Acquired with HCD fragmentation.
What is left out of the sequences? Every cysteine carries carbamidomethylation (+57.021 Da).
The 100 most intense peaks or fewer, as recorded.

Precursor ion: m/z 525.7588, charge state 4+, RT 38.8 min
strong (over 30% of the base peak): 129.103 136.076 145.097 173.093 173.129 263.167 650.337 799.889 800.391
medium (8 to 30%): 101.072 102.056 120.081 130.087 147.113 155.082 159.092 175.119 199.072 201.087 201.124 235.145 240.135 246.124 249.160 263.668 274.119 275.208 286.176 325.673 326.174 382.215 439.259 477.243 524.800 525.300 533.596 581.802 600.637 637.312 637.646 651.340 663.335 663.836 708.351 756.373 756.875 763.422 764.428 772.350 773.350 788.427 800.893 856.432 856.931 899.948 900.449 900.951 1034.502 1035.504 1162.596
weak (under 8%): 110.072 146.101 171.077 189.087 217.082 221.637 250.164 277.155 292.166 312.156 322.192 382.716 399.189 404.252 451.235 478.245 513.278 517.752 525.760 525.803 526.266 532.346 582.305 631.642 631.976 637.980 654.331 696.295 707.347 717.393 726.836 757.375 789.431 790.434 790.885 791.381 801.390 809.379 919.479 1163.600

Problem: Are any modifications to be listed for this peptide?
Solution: Nope.

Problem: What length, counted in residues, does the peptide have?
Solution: Residue count: 17.

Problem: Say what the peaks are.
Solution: 102.056 -> Imm-E, 129.103 -> y1-H2O, 130.087 -> y1-NH3, 136.076 -> Imm-Y, 145.097 -> a2, 146.101 -> a2 isotope, 147.113 -> y1, 155.082 -> b2-H2O, 159.092 -> Imm-W, 173.093 -> b2, 173.129 -> SL-CO internal, 189.087 -> ES-CO internal, 199.072 -> ES-H2O internal, 201.087 -> AE internal, 201.124 -> SL internal, 217.082 -> ES internal, 246.124 -> SW-CO internal, 274.119 -> SW internal, 275.208 -> y2, 292.166 -> YK internal, 322.192 -> y5-H2O 2+, 404.252 -> y3, 451.235 -> y7-H2O 2+, 478.245 -> WYK internal, 517.752 -> y8 2+, 525.760 -> prec 4+, 532.346 -> y4, 533.596 -> y12 3+, 581.802 -> y9 2+, 582.305 -> y9 2+ isotope, 654.331 -> y10-H2O 2+, 663.335 -> y10 2+, 663.836 -> y10 2+ isotope, 756.373 -> y11 2+, 756.875 -> y11 2+ isotope, 757.375 -> y11 2+ 2nd isotope, 790.434 -> y6, 790.885 -> y12-H2O 2+, 791.381 -> y12-H2O 2+ isotope, 799.889 -> y12 2+, 800.391 -> y12 2+ isotope, 800.893 -> y12 2+ 2nd isotope, 801.390 -> y12 2+ 3rd isotope, 856.432 -> y13 2+, 856.931 -> y13 2+ isotope, 899.948 -> y14 2+, 900.449 -> y14 2+ isotope, 900.951 -> y14 2+ 2nd isotope, 919.479 -> y7, 1034.502 -> y8, 1035.504 -> y8 isotope, 1162.596 -> y9, 1163.600 -> y9 isotope

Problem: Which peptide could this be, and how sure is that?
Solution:
1) TAESLSWYKDEEEKEKK | firm